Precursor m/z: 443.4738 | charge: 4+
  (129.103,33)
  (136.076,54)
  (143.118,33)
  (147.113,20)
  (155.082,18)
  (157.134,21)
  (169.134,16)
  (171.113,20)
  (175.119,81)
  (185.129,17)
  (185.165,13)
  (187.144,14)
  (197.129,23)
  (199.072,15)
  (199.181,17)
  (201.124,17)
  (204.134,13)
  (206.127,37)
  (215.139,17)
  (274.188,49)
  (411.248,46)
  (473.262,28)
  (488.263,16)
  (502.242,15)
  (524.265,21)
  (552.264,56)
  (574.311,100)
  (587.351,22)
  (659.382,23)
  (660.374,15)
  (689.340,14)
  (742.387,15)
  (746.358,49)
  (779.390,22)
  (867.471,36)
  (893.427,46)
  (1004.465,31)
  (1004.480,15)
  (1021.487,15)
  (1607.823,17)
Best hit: VPGLM[+15.9949]HVQFGDYHVR (prob. 99%)
Modifications: oxidation on M5
Theoretical neutral mass: 1769.8672 Da
Precursor error: -0.6 ppm
Backbone bonds with an ion: 9 of 14
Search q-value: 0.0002
Source protein: Inositol-3-phosphate synthase (ino1, A0ABY3Z214)
Taxon: Streptomyces rimosus
Residues whose order the peaks leave open: V1-P2, G3-V7
Ions assigned: 136.076 (imm. Y), 143.118 (internal-GL-CO), 155.082 (internal-PG), 169.134 (a2), 171.113 (internal-GL), 175.119 (y1), 197.129 (b2), 206.127 (y3 2+), 274.188 (y2), 411.248 (y3), 502.242 (y8-H2O 2+), 552.264 (y9-NH3 2+), 574.311 (y4), 689.340 (y5), 746.358 (y6), 893.427 (y7), 1004.465 (y8-NH3), 1021.487 (y8)

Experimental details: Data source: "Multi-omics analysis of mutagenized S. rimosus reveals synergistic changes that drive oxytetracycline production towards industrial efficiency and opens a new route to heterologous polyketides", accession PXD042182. The sample comes from Streptomyces rimosus subsp. rimosus. Sample details: material: cells. Proteolysis: trypsin. What were the spectra measured on? Q Exactive HF. The peak lists were processed by MaxQuant, which moves fragments of known charge to their 1+ m/z.